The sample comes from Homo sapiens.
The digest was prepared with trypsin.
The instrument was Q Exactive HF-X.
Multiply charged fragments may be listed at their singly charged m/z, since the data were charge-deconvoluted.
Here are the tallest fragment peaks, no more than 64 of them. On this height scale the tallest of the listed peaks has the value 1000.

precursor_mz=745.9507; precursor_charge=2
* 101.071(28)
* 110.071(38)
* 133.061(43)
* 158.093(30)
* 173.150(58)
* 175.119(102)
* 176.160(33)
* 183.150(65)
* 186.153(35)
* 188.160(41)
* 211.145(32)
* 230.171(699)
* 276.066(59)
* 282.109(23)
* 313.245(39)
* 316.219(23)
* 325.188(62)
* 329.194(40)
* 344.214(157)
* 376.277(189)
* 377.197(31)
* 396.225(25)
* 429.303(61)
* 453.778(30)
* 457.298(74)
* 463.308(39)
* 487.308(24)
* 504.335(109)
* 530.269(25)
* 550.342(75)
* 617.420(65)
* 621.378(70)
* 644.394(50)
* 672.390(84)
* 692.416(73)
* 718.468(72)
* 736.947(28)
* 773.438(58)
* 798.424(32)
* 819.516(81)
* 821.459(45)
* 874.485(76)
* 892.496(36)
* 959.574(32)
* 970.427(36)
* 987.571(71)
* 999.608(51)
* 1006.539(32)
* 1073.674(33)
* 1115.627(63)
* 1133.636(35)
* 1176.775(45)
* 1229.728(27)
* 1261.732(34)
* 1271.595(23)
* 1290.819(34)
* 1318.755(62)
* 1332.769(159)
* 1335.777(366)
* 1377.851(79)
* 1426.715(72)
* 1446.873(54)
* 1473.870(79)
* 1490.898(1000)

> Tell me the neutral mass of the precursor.
By the relation M = (m/z − 1.00728) × 2, M is 1489.887 Da.

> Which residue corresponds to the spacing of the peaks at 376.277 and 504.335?
A residue mass of 128.059, that of glutamine (Q), matches the observed gap of 128.058.

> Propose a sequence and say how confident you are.
* [Acetyl]-ASNK[TMT6plex]TTLQK[TMT6plex]: 0.99

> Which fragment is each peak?
101.071: imm(Q), 230.171: tag ion, 376.277: y1, 487.308: y2-NH3, 504.335: y2, 617.420: y3, 644.394: a4, 672.390: b4, 718.468: y4, 736.947: precursor-H2O²⁺, 773.438: b5, 819.516: y5, 874.485: b6, 959.574: a7, 987.571: b7, 1115.627: b8, 1176.775: y6, 1290.819: y7, 1377.851: y8, 1490.898: precursor